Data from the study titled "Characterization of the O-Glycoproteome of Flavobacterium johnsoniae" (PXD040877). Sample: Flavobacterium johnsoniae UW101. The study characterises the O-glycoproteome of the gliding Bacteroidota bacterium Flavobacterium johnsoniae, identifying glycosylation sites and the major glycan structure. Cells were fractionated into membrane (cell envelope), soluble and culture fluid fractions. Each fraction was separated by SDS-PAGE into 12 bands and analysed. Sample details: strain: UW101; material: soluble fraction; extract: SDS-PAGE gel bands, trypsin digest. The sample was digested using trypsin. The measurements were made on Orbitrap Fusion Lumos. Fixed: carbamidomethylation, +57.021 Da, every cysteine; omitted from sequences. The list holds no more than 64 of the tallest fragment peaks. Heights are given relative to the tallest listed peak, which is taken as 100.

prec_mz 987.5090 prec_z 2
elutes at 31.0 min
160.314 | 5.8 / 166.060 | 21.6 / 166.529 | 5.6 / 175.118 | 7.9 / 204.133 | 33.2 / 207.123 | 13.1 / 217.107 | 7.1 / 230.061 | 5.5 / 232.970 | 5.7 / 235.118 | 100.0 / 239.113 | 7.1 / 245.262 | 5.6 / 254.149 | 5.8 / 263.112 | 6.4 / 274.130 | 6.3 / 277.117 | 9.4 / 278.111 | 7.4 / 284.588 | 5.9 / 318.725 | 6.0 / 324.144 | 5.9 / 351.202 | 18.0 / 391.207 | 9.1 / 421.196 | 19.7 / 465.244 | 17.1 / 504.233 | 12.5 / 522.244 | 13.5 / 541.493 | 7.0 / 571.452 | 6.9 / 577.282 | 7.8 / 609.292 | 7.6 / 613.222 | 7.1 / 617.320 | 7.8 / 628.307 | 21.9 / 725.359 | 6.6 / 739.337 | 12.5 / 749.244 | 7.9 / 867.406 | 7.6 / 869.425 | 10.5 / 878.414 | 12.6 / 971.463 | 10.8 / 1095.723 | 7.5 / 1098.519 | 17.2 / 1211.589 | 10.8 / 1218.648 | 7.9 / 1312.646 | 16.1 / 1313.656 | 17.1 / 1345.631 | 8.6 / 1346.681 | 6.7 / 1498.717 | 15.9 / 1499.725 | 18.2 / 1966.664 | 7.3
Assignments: 204.133 -> y_2, 351.202 -> y_3, 421.196 -> int(PHW), 465.244 -> y_4, 522.244 -> int(PHWT), 628.307 -> y_5, 739.337 -> y_6-NH3, 1098.519 -> y_10, 1211.589 -> y_11, 1218.648 -> b_11, 1312.646 -> y_12, 1313.656 -> y_12 M+1, 1498.717 -> y_13, 1499.725 -> y_13 M+1
Top candidate: IKPHWTIGADVQYNFGK
Est. probability: 0.99
Modifications: none
Formula: C93H136N24O24
Calculated mass: 1973.0159 Da
Precursor error: -6.3 ppm
Bond coverage: 9 of 16
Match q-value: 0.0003
Species: Flavobacterium johnsoniae
Neutral mass: 1973.003 Da